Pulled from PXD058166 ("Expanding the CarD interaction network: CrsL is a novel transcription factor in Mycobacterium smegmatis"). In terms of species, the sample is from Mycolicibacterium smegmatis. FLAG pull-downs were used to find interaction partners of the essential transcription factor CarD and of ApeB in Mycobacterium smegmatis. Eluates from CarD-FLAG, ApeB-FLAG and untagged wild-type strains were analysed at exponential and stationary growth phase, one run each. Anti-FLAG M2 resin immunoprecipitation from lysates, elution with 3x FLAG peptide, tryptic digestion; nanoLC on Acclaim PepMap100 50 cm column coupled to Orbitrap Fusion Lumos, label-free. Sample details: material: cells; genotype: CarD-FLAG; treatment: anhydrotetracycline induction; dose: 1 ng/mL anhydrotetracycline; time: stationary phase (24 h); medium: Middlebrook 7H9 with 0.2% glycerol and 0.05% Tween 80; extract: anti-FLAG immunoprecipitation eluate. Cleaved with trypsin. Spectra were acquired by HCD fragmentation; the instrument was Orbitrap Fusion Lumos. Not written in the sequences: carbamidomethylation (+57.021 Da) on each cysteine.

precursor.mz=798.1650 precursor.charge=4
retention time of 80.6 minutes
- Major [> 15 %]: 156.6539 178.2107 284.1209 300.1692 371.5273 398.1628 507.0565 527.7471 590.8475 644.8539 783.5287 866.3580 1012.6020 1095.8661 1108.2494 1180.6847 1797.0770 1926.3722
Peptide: IWQDATEEVGKALEEFYPADNPIITIVK [possible]
Annotated peaks:
- internal PAD, 284.12
- b2+, 300.17
- internal PADN, 398.16
- y11++, 590.85
- y7+, 783.53
- y9+, 1012.60
- y11+, 1180.68